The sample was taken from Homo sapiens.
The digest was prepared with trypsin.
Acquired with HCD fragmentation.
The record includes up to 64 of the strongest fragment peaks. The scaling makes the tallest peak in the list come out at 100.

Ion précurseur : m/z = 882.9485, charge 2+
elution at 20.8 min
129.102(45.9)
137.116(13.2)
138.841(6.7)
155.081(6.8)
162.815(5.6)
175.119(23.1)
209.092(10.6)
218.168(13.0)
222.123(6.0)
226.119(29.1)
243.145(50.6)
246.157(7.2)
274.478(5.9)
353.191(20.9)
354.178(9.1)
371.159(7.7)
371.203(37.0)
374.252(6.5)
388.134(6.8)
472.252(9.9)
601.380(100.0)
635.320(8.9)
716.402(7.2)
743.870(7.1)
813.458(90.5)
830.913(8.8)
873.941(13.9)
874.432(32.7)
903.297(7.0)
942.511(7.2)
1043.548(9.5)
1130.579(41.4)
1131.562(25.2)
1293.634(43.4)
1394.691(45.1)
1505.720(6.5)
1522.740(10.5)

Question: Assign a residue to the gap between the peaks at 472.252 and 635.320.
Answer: A difference of 163.068 is observed; it matches tyrosine (Y), residue mass 163.063.

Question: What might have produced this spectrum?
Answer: NKQTYSTEPN[+0.9840]NLKAR
Confidence in the match: fairly high

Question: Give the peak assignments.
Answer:
ion	m/z
y5	601.380
y7	813.458
b2	243.145
y12	1394.691
y11	1293.634
y10	1130.579
b3	371.203
p-NH3^2+	874.432
b2-NH3	226.119
y1	175.119
b3-H2O	353.191
p-H2O^2+	873.941
y13	1522.740
b4	472.252
y9	1043.548
b3-NH3	354.178
b5	635.320
y6	716.402
y2	246.157
y8	942.511
y3	374.252
y13-NH3	1505.720